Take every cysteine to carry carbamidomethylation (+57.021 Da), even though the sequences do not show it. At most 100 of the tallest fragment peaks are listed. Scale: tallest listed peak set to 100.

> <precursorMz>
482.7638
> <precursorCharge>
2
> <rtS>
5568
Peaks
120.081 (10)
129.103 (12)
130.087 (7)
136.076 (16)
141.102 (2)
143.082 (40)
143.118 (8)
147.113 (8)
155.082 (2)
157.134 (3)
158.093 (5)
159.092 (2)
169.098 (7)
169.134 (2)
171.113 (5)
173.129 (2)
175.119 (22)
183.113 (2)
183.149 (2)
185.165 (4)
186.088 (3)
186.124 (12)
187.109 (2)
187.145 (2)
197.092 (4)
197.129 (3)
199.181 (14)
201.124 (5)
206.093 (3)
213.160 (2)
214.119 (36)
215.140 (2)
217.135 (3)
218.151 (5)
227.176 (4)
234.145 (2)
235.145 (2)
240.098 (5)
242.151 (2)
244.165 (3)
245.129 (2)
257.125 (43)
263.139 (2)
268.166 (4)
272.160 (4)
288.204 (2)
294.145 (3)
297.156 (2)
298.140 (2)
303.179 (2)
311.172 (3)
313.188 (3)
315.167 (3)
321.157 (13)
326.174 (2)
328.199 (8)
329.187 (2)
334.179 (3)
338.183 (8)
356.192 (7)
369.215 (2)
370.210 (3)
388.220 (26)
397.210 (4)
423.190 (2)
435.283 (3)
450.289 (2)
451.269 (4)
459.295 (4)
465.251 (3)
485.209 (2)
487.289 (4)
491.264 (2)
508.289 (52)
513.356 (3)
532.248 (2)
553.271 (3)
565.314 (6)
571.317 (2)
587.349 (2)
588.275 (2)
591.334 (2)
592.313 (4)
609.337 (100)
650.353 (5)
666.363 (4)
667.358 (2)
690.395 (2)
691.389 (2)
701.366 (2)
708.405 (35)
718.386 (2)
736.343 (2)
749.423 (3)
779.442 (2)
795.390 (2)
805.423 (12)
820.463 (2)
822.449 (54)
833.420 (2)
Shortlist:
  [Carbamyl]-VNVTGIYR - near certain
Mods: carbamylation on the N-terminus
Formula: C42H69N13O13
Calculated monoisotopic mass: 963.5138 Da
Precursor mass error: -0.8 ppm
Protein match: DNA replication licensing factor MCM4 (MCM4, P33991)
Position in protein: 388-395
What each peak is:
- 136.08: Y immonium
- 143.08: b1+
- 143.12: internal GI-CO
- 158.09: y1-NH3+
- 171.11: internal GI
- 173.13: internal VT-CO
- 175.12: y1+
- 183.11: internal VT-H2O
- 186.12: internal NV-CO
- 201.12: internal VT
- 214.12: internal NV
- 240.10: b2-NH3+
- 257.13: b2+
- 272.16: internal TGI
- 297.16: internal NVT-H2O
- 315.17: internal NVT
- 321.16: y2-NH3+
- 328.20: a3+
- 334.18: internal GIY
- 338.18: y2+
- 356.19: b3+
- 451.27: y3+
- 491.26: y4-NH3+
- 508.29: y4+
- 592.31: y5-NH3+
- 609.34: y5+
- 690.40: y6-H2O+
- 708.41: y6+
- 805.42: y7-NH3+
- 822.45: y7+

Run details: Sampled organism(s): Homo sapiens. Sample details: run type: fraction series; strain: HEK293; material: cells; dose: 250 µg peptide; fraction: 05. Cleavage enzyme: trypsin. The peptide ions were fragmented by HCD.